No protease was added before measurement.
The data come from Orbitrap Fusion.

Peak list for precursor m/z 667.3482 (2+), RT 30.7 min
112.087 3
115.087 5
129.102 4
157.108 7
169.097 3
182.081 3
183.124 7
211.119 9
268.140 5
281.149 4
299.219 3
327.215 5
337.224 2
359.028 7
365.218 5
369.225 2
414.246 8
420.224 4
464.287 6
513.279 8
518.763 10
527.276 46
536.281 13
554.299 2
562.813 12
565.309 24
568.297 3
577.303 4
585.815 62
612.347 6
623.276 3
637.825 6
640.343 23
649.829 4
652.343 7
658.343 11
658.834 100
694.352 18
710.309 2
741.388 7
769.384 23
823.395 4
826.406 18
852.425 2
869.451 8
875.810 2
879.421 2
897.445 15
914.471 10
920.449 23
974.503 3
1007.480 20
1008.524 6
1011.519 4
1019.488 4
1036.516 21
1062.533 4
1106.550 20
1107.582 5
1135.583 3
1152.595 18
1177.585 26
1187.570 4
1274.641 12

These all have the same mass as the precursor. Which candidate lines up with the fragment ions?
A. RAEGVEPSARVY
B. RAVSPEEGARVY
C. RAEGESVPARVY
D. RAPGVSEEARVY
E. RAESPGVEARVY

Candidate B. Matching the b and y ions to the spectrum gives 9 for A, 16 for B, 8 for C, 8 for D and 8 for E.

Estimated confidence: firm, 99%
Peak assignments:
m/z 658.834: prec-NH3++
m/z 527.276: b10++
m/z 1177.585: y11
m/z 565.309: y5
m/z 640.343: b6
m/z 769.384: b7
m/z 920.449: y8
m/z 1036.516: b10-NH3
m/z 1007.480: y9
m/z 1106.550: y10
m/z 694.352: y6
m/z 826.406: b8
m/z 897.445: b9
m/z 658.343: prec-H2O++
m/z 518.763: b10-NH3++
m/z 211.119: b2-NH3
m/z 869.451: a9
m/z 414.246: b4
m/z 741.388: a7
m/z 612.347: a6
m/z 327.215: b3
m/z 823.395: y7
m/z 281.149: y2
m/z 420.224: y3-NH3
m/z 112.087: Imm-R-NH3
m/z 1135.583: b11-NH3
m/z 568.297: b11-NH3++
m/z 299.219: a3
m/z 182.081: y1